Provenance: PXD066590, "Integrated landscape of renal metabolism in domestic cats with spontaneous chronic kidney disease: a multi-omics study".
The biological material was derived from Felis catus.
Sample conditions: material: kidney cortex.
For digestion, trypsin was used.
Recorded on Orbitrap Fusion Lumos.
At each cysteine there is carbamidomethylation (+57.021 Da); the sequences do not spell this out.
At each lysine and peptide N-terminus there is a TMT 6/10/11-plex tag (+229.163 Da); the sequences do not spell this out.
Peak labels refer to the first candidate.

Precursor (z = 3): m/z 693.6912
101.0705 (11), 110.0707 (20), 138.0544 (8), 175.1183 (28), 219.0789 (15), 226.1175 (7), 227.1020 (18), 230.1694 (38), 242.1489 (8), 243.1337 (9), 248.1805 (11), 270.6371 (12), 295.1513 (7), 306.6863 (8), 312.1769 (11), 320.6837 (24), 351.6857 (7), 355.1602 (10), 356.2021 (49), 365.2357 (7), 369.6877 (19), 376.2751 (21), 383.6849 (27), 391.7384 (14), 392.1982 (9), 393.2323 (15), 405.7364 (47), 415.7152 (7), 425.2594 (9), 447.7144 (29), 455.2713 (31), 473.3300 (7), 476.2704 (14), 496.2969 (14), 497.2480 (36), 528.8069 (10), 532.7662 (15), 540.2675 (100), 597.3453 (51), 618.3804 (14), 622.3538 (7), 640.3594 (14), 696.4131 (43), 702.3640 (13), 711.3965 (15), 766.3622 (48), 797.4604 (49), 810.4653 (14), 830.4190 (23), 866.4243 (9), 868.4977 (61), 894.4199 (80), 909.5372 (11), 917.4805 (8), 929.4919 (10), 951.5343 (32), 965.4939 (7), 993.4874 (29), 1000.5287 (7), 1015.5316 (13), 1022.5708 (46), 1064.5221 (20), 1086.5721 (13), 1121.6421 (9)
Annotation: 540.2675 -> b2, 894.4199 -> b5, 868.4977 -> y8, 597.3453 -> y5, 797.4604 -> y7, 766.3622 -> b4, 1022.5708 -> y10-CH4SO, 696.4131 -> y6, 230.1694 -> cleaved tag, 951.5343 -> y9-CH4SO, 993.4874 -> b6, 175.1183 -> y1, 830.4190 -> b5-CH4SO, 110.0707 -> imm. H, 1064.5221 -> b7, 227.1020 -> internal PE, 393.2323 -> b1, 219.0789 -> internal AM(ox), 496.2969 -> y4, 476.2704 -> b2-CH4SO, 1086.5721 -> y10, 702.3640 -> b4-CH4SO, 1015.5316 -> y9, 312.1769 -> y2, 101.0705 -> imm. Q, 355.1602 -> internal PEQ, 929.4919 -> b6-CH4SO, 425.2594 -> y3, 1121.6421 -> y11-CH4SO, 866.4243 -> a5, 965.4939 -> a6, 365.2357 -> a1, 295.1513 -> y2-NH3, 1000.5287 -> b7-CH4SO
Best hit: YM(ox)PEQVAM(ox)ATVTALHR
Confidence: confident, 99%
Competing matches: -
Modifications: oxidation on M2 and oxidation on M8 | Chemical formula: C87[13C]4H148N23[15N]O27S2 | Theoretical neutral mass: 2078.0492 Da | Error: +1.2 ppm | Share of listed intensity explained: 64% | Bond coverage: 14 of 15 | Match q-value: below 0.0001 | Source protein: Fructose-bisphosphate aldolase (ALDOB, A0ABI7WN22) | Position in protein: 272-287 | Species: Felis catus